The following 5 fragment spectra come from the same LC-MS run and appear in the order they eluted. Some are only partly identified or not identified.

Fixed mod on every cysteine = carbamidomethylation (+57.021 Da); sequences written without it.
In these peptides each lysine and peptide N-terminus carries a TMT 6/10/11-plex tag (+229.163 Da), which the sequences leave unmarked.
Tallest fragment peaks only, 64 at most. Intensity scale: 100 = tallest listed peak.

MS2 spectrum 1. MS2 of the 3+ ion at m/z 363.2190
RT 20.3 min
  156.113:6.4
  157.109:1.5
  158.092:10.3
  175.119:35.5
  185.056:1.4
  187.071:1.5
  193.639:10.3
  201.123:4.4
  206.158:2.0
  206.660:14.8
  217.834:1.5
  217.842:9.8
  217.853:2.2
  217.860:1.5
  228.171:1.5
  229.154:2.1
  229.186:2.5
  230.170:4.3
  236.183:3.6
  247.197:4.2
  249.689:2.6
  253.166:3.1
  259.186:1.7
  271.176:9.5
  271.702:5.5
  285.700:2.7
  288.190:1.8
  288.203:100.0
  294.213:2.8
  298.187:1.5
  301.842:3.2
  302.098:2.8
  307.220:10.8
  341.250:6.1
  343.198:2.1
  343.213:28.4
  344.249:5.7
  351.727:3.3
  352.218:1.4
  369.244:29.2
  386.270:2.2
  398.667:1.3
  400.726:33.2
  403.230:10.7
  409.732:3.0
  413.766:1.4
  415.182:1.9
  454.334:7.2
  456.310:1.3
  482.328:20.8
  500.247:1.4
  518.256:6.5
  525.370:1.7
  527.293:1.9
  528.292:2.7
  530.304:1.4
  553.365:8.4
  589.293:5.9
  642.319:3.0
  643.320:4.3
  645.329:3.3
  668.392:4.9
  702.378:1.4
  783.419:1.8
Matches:
* RLADDLR (confidence 95%)
PTMs: only the fixed ones
Elemental formula: C43[13C]4H83N14[15N]O14
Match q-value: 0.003
Measured neutral mass: 1086.635 Da
Residues whose order the peaks leave open: none
Annotated peaks: y1-H2O 157.109, y1-NH3 158.092, y1 175.119, int AD 187.071, b1^2+ 193.639, intact tag 230.170, y2-NH3 271.176, b3^2+ 285.700, y2 288.203, int ADD 302.098, b4^2+ 343.213, b1 386.270, b5^2+ 400.726, y3 403.230, int LADD 415.182, b2-NH3 482.328, y4-H2O 500.247, y4 518.256, b3-NH3 553.365, y5 589.293, b4-NH3 668.392, y6 702.378, b5-NH3 783.419

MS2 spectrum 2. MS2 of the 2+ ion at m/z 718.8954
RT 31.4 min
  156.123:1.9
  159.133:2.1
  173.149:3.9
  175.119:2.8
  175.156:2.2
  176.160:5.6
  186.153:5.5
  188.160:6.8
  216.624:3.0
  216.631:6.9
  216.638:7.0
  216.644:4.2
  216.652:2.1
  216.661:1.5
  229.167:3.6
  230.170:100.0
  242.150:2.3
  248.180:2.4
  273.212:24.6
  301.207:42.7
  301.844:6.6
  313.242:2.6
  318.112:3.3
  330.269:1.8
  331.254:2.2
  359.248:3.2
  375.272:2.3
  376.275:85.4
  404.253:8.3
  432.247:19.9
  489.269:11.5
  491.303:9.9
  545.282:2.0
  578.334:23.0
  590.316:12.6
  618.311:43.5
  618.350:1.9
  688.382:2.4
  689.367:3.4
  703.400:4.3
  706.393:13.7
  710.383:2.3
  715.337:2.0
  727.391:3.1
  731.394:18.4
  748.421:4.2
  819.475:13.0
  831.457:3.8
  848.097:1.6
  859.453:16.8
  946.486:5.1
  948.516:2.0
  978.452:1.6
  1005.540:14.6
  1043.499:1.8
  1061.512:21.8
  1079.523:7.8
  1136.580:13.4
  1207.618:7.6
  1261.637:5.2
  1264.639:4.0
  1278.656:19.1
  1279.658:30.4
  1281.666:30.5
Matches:
* AMGELQSDK (confidence 99%)
PTMs: only the fixed ones
Elemental formula: C55[13C]8H107N13[15N]2O20S
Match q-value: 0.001
Measured neutral mass: 1435.776 Da
Residues whose order the peaks leave open: none
Annotated peaks: intact tag 230.170, int LQ 242.150, a1 273.212, b1 301.207, int MGE 318.112, y1-NH3 359.248, y1 376.275, a2 404.253, b2 432.247, b3 489.269, y2 491.303, y3 578.334, a4 590.316, b4 618.311, y4-H2O 688.382, y4-NH3 689.367, a5 703.400, y4 706.393, precursor-NH3^2+ 710.383, b5 731.394, y5 819.475, a6 831.457, b6 859.453, b7 946.486, y6 948.516, y7 1005.540, b8-H2O 1043.499, b8 1061.512, y8 1136.580

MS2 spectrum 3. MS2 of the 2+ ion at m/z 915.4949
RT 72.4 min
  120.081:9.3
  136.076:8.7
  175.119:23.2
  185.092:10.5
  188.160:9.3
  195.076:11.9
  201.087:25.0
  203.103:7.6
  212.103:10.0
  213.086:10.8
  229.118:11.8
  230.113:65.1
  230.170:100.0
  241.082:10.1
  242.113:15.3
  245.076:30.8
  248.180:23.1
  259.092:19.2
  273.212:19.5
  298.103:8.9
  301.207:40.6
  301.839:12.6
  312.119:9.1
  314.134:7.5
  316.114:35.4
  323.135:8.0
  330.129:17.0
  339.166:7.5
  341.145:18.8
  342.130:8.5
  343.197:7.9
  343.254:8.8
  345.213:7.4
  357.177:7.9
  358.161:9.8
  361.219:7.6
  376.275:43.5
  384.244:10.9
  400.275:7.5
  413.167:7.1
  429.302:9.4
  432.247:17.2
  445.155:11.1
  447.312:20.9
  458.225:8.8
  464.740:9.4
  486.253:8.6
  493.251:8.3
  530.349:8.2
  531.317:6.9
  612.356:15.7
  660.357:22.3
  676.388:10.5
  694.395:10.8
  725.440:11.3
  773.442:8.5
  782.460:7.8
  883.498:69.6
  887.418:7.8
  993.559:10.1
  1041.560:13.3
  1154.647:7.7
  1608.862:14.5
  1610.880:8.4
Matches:
* AMVELGSFTAM[Oxidation]AK (confidence 90%)
PTMs: oxidation on M11
Elemental formula: C75[13C]8H138N16[15N]2O23S2
Measured neutral mass: 1828.975 Da
Residues whose order the peaks leave open: G6-M11
Annotated peaks: immonium F 120.081, intact tag 230.170, a1 273.212, b1 301.207, y1 376.275, y2-H2O 429.302, b2 432.247, y2 447.312, y3-CH4SO 530.349, b3 531.317, b4 660.357, b5 773.442, precursor-CH4SO^2+ 883.498, y8-CH4SO 993.559

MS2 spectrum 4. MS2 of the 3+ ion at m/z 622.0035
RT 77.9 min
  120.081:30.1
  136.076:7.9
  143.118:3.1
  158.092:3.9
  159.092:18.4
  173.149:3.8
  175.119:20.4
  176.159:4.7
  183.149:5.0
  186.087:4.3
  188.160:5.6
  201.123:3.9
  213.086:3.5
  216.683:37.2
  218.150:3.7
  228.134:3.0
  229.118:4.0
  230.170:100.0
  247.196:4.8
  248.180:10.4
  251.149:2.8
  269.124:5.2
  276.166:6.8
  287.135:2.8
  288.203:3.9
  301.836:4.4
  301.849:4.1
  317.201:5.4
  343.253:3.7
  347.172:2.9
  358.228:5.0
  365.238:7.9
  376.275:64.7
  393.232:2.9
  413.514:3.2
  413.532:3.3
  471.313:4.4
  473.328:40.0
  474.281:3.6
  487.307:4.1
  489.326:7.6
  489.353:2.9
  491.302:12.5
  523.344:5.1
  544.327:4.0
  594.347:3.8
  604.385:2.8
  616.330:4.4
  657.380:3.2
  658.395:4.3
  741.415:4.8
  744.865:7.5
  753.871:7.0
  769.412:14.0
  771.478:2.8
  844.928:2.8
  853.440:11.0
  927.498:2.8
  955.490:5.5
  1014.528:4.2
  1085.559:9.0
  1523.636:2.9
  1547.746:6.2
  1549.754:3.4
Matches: not identified
Measured neutral mass: 1862.989 Da

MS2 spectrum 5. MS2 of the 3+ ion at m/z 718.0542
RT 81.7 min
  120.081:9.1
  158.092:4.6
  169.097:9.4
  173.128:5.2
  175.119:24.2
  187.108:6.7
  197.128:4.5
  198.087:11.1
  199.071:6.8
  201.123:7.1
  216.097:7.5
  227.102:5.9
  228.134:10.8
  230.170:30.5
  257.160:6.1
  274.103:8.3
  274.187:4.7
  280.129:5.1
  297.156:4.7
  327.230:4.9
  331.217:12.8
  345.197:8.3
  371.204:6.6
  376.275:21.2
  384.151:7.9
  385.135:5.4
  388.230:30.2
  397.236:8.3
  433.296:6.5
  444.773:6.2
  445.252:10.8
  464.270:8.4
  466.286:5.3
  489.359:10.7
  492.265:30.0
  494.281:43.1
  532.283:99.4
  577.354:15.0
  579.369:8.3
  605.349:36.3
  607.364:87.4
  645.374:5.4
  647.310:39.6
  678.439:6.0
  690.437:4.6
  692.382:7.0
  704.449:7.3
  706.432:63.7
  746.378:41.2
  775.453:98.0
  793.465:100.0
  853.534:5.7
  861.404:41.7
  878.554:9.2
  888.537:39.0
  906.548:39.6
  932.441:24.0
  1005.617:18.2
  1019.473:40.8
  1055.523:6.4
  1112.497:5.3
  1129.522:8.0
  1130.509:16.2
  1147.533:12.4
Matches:
* ASGYTFTSYGINWVK (confidence 90%)
PTMs: only the fixed ones
Elemental formula: C96[13C]8H152N20[15N]2O27
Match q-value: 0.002
Measured neutral mass: 2151.141 Da
Residues whose order the peaks leave open: A1-G3, Y4-G10, N12-V14
Annotated peaks: immonium F 120.081, y1 376.275, y4^2+ 388.230, y5^2+ 444.773, b3 445.252, y4 775.453, y5 888.537

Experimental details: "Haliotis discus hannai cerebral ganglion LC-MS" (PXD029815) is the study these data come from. This sample is of Haliotis discus hannai origin. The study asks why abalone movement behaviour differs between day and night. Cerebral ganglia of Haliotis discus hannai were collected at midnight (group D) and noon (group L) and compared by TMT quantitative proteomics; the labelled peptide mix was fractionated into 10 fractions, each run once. Sample details: run type: fraction series; material: cerebral ganglion; time of day: 00:00 (group D) and 12:00 (group L) mixed in TMT set. Digestion enzyme: trypsin. Instrument: LTQ FT, HCD.